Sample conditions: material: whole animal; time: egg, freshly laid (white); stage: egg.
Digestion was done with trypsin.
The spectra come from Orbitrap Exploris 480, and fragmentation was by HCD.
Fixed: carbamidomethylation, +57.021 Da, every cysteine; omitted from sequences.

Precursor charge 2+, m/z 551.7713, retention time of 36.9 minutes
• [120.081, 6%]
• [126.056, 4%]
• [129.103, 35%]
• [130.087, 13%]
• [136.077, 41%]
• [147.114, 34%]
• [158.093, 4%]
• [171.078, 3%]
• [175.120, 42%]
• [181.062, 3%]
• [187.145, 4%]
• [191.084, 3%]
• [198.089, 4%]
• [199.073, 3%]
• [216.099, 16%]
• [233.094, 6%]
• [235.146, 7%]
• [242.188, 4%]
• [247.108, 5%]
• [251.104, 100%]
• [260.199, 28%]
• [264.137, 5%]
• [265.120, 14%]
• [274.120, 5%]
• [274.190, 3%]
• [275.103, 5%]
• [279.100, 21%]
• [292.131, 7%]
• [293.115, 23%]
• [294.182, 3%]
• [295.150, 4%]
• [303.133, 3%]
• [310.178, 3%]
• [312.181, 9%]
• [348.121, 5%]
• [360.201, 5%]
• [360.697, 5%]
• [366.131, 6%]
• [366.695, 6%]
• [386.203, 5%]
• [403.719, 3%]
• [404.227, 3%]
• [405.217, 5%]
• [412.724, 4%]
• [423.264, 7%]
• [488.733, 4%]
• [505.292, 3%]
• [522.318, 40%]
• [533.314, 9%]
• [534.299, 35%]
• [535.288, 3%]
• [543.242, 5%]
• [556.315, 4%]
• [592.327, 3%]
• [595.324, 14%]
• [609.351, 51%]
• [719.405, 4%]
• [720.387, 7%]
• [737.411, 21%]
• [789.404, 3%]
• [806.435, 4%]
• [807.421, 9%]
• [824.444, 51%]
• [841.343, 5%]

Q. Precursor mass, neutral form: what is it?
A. Take the m/z, subtract 1.00728, multiply what remains by 2, and you get 1101.528 Da.

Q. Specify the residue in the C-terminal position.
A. Arginine, written R.

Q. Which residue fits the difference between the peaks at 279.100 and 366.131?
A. It works out to 87.031, which fits serine (S) (residue mass 87.032).

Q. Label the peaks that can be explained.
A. 175.120: y1 +R, 312.181: y2 +H, 522.318: y4 +PL, 609.351: y5 +S, 737.411: y6 +Q, 824.444: y7 +S, 412.724: y7²⁺, 279.100: b2 +DY, 366.131: b3 +S, 158.093: y1-NH3, 295.150: y2-NH3, 505.292: y4-NH3, 592.327: y5-NH3, 719.405: y6-H2O, 720.387: y6-NH3, 360.201: y6-H2O²⁺, 360.697: y6-NH3²⁺, 806.435: y7-H2O, 807.421: y7-NH3, 403.719: y7-H2O²⁺, 348.121: b3-H2O, 251.104: a2, 198.089: SQ-H2O internal, 216.099: SQ internal, 303.133: SQS internal, 136.077: Imm-Y

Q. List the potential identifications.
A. DYSQSPLHR - 99%

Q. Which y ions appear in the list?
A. y1, y2, y4, y5, y6 and y7.

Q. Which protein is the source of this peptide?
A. RRM domain-containing protein (A0A8R2DKP8), residues 465 to 473 (shared; other genes: 5).

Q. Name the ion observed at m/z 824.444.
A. The identity of the m/z 824.444 peak is y7: the last 7 residues (SQSPLHR), charge 1+.

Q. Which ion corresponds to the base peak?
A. m/z 251.104 corresponds to a2, i.e. the first 2 residues (DY), charge 1+, minus CO.